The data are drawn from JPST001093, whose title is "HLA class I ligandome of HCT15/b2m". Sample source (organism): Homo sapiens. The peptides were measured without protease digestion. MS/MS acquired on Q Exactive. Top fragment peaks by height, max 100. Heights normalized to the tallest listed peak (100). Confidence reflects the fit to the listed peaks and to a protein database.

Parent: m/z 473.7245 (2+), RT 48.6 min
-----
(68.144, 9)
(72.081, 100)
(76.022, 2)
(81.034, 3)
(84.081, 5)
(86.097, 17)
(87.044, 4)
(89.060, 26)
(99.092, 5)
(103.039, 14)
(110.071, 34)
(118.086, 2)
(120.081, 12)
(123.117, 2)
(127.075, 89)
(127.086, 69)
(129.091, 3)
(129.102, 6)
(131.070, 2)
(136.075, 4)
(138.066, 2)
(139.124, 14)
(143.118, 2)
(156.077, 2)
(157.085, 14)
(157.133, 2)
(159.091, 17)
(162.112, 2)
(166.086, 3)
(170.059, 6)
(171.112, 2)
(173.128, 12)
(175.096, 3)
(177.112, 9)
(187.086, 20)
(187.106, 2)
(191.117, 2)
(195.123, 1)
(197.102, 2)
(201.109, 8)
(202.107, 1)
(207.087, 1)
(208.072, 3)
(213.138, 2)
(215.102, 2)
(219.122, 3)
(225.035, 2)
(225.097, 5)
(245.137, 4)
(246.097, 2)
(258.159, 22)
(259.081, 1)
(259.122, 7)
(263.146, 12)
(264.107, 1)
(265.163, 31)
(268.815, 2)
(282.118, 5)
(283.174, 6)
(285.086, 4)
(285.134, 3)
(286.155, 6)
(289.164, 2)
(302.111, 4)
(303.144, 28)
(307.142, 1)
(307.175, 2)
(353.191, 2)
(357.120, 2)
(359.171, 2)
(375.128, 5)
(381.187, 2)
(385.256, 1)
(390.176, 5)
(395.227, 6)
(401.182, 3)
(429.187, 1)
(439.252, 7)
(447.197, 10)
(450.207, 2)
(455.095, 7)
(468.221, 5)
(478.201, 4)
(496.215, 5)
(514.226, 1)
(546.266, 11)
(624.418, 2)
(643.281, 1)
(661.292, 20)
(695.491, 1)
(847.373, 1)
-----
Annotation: 72.081 Imm-V, 110.071 Imm-H, 120.081 Imm-F, 159.091 Imm-W, 166.086 y1+, 258.159 a2+, 264.107 internal GSH-H2O, 282.118 internal GSH, 285.134 y2-H2O+, 286.155 b2+, 303.144 y2+, 381.187 internal VGSH, 390.176 y3+, 401.182 b3+, 429.187 y4-H2O+, 447.197 y4+, 546.266 y5+, 643.281 y6-H2O+, 661.292 y6+, 847.373 y7+
Suggested sequence: VWDVGSHF [0.99]
Molecular formula: C45H59N11O12
Calculated monoisotopic mass: 945.4345 Da
Error: -0.0 ppm
Explained intensity: 35%
Backbone bonds with an ion: 7 of 7
Organism: Homo sapiens
Observed mass: 945.434 Da
Stretches of unproven order: none